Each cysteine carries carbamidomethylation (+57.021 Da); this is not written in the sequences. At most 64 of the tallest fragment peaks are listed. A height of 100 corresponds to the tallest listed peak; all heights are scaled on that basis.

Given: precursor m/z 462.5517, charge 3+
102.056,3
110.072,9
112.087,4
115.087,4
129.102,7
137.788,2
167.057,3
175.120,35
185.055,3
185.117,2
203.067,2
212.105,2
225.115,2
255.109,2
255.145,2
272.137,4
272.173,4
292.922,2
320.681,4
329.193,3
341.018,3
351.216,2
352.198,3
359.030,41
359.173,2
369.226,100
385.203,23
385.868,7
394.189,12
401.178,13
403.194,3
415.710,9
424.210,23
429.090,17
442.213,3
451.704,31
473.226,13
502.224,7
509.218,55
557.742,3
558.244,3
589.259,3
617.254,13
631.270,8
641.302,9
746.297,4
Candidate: DDRTEERDPPR
Est. probability: 98%
Mods: none
Formula: C54H88N20O23
Calculated monoisotopic mass: 1384.6331 Da
Share of listed intensity explained: 69%
Cleavages seen: 8 of 10
From protein: Eukaryotic translation initiation factor 3 subunit A (Eif3a, P23116)
Protein positions: 1282-1292
Taxon: Mus musculus
Neutral mass: 1384.633 Da
Order not fixed by the main ion series: R3-E5
Peak identities:
* 102.056 = Imm-E
* 112.087 = Imm-R-NH3
* 175.120 = y1+
* 185.117 = y3++
* 203.067 = a2+
* 255.145 = y2-NH3+
* 272.137 = int DR
* 272.173 = y2+
* 320.681 = y5++
* 351.216 = y3-H2O+
* 352.198 = y3-NH3+
* 369.226 = y3+
* 385.203 = y6++
* 385.868 = y9+++
* 401.178 = int ERD
* 424.210 = y10+++
* 451.704 = b7++
* 502.224 = int DRTE
* 509.218 = b8++
* 557.742 = b9++
* 558.244 = b9++ isotope
* 589.259 = a5+
* 617.254 = b5+
* 746.297 = b6+

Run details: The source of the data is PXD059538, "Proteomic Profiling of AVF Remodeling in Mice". Sample from Mus musculus. The sample: material: inferior vena cava tissue; time: postoperative day 7. The digest was prepared with trypsin. The mass spectrometer used for acquisition was Q Exactive HF.